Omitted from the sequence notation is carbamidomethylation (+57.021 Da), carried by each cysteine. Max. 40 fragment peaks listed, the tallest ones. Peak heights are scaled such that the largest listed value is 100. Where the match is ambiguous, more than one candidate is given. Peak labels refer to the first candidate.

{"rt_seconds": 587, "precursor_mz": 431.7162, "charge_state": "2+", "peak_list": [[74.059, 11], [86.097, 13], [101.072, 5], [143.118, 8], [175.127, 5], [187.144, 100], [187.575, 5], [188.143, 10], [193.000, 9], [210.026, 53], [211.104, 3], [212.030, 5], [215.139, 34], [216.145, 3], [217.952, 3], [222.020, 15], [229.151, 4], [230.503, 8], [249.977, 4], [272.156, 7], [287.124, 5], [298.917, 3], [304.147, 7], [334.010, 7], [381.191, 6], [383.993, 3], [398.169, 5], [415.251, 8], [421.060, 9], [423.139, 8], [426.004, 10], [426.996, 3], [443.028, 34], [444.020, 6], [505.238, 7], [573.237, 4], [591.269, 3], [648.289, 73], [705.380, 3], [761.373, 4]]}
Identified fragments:
187.144 → a2
648.289 → y6
215.139 → b2
86.097 → immonium L/I
74.059 → a1
272.156 → b3
381.191 → y7^2+
761.373 → y7
591.269 → y5
Peptide call: TLGSAEER
How sure: 80%
Other contenders: other (confidence 20%)
Observed mass: 861.418 Da

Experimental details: Organism(s): Haloferax mediterranei ATCC 33500. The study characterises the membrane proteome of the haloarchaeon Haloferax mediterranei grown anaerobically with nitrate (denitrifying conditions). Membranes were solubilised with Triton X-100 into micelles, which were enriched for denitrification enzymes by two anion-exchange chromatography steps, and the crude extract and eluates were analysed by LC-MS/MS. Experimental condition: strain: R-4 (ATCC 33500); material: membrane fraction (detergent micelles); genotype: wild type; treatment: anaerobic with 50 mM nitrate (denitrifying); time: 6 days anaerobic incubation; medium: 20% salt water with 0.5% yeast extract; extract: Triton X-100 solubilised membrane proteins; method: reversed-phase peptide LC, positive ESI QTOF, Auto MS/MS. Enzymatic digestion was performed using trypsin. Peptides were fragmented with CID.